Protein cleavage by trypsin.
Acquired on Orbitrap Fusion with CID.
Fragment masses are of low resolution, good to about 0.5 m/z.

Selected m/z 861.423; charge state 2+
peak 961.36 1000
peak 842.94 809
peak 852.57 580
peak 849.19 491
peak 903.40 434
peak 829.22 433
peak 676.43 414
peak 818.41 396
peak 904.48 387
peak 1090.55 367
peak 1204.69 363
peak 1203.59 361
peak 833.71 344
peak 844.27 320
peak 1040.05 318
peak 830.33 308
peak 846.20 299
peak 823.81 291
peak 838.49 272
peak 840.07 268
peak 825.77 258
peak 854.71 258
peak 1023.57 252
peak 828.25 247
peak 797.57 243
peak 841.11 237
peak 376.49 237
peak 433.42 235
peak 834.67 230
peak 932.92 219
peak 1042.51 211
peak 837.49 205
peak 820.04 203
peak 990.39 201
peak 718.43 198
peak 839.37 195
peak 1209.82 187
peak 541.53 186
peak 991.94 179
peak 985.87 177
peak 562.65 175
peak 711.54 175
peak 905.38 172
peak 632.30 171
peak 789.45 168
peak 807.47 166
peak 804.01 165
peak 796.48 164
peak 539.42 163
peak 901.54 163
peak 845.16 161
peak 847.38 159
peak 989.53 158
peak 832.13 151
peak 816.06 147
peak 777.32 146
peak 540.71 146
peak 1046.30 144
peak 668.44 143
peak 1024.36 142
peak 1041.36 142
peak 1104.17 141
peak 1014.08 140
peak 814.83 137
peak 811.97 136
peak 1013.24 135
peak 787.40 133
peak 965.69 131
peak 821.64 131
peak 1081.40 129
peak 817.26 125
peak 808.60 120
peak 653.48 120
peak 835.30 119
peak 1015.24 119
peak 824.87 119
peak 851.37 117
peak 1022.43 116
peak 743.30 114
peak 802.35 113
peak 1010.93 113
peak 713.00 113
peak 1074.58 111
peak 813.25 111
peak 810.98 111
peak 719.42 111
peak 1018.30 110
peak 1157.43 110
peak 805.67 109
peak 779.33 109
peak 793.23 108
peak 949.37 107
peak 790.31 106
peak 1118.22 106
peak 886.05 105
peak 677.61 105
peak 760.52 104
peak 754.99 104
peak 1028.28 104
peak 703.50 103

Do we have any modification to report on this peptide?
Yes, this peptide has oxidation on M5 and a TMT 6/10/11-plex tag on K13.

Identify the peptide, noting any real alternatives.
DGQAM[Oxidation]LWDLNEGK[TMT6plex] - high

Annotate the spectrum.
852.57 = parent-H2O^2, 676.43 = y4, 818.41 = b7, 904.48 = y6, 1090.55 = y7, 1203.59 = y8, 433.42 = y2, 711.54 = y10^2, 905.38 = y6+i, 632.30 = b6, 789.45 = y5, 790.31 = y5+i, 677.61 = y4+i

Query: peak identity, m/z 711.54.
mz=711.54; ion=y10^2; description=the last 10 residues (AMLWDLNEGK), charge 2+